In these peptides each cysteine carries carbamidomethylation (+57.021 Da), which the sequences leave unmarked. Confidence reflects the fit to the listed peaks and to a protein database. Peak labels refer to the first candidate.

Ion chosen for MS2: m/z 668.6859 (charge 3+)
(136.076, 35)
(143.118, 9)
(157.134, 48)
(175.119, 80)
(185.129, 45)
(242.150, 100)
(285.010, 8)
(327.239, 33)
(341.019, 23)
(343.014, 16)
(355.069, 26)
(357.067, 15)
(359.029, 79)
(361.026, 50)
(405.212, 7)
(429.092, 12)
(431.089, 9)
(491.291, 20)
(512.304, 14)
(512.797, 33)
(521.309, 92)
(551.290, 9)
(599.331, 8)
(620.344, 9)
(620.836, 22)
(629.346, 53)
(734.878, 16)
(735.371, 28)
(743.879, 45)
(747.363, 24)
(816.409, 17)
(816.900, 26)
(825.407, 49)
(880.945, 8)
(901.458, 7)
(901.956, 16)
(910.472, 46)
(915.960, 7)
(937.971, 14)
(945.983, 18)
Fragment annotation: 175.119 y1 | 521.309 y8 2+ | 629.346 y10 2+ | 743.879 y12 2+ | 825.407 y13 2+ | 910.472 y15 2+ | 945.983 y16 2+ | 185.129 b2 | 242.150 b3 | 747.363 b7 | 512.304 y8-H2O 2+ | 512.797 y8-NH3 2+ | 620.344 y10-H2O 2+ | 620.836 y10-NH3 2+ | 734.878 y12-H2O 2+ | 735.371 y12-NH3 2+ | 816.409 y13-H2O 2+ | 816.900 y13-NH3 2+ | 901.458 y15-H2O 2+ | 901.956 y15-NH3 2+ | 157.134 a2 | 405.212 int AGLY | 136.076 Imm-Y
ID: IAGLYNDSEPPRKTMRR [99%]
PTMs: none; Chemical formula: C85H142N28O26S; Error: -0.6 ppm; Share of listed intensity explained: 71%; Source protein: SAGA-associated factor 29 (SGF29, Q96ES7); Location: 100-116

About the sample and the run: Derived from Homo sapiens. The peptides come from proteins digested with trypsin. The spectra were recorded with HCD fragmentation.